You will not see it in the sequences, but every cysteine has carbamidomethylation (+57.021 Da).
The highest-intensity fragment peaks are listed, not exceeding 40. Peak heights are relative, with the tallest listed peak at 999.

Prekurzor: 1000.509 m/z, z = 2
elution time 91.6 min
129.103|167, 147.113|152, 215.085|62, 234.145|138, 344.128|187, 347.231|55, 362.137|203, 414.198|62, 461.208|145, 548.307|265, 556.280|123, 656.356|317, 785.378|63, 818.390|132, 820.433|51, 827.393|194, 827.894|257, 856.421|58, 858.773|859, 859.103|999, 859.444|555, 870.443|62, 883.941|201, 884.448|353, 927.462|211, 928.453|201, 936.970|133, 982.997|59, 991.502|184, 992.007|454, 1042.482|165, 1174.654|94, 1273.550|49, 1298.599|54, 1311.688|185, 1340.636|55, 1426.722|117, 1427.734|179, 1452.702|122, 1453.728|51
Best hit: MTEVLDHEERVISNLSK, probability 99%
Modified residues: none | Molecular formula: C84H142N24O30S | Intensity explained: 56%
Peak annotations:
| m/z | ion |
|---|---|
| 147.113 | y1+ |
| 234.145 | y2+ |
| 347.231 | y3+ |
| 548.307 | y5+ |
| 1174.654 | y10+ |
| 1311.688 | y11+ |
| 656.356 | y11++ |
| 1426.722 | y12+ |
| 884.448 | y15++ |
| 362.137 | b3+ |
| 461.208 | b4+ |
| 1452.702 | b12+ |
| 827.393 | b14++ |
| 883.941 | b15++ |
| 927.462 | b16++ |
| 129.103 | y1-H2O+ |
| 215.085 | b2-H2O+ |
| 344.128 | b3-H2O+ |
| 556.280 | b5-H2O+ |
| 818.390 | b14-H2O++ |
| 991.502 | precursor-H2O++ |
| 992.007 | precursor-NH3++ |
| 827.894 | b14++ isotope |
| 1427.734 | y12+ isotope |

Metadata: Material from Homo sapiens was analysed. Digestion: trypsin. Fragmentation: HCD.